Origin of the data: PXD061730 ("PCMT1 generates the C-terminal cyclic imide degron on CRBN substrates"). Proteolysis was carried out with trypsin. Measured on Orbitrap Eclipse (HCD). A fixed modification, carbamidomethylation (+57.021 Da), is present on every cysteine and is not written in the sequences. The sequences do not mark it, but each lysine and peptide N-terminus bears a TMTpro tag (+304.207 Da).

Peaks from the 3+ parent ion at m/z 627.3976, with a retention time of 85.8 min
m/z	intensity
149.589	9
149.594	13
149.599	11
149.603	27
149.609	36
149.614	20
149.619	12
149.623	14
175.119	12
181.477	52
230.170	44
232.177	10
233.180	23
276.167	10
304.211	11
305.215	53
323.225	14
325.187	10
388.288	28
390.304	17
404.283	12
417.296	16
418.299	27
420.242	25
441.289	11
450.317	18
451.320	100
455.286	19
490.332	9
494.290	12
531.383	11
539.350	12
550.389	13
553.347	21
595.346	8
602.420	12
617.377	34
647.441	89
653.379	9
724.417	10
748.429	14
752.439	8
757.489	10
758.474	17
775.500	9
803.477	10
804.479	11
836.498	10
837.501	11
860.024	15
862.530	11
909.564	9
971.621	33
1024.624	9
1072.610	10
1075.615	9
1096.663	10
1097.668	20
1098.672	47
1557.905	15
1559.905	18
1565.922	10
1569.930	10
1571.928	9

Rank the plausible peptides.
* DGKPVQPVK (0.99)

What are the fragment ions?
ion	m/z
intact tag	305.215
int. PVQ	325.187
b1	420.242
y1	451.320
b3^2	455.286
y2	550.389
b5^2	553.347
b6^2	617.377
y3	647.441
y4-H2O	757.489
y4-NH3	758.474
y4	775.500
b3	909.564
y6	971.621

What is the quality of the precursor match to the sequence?
The mass error is -0.2 ppm, as the calculated m/z is 627.3977.

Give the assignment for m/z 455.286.
m/z 455.286 represents b3^2, namely the first 3 residues (DGK), charge 2+.

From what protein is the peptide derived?
Zinc finger matrin-type protein 2 (ZMAT2, Q96NC0, Homo sapiens), residues 37 to 45.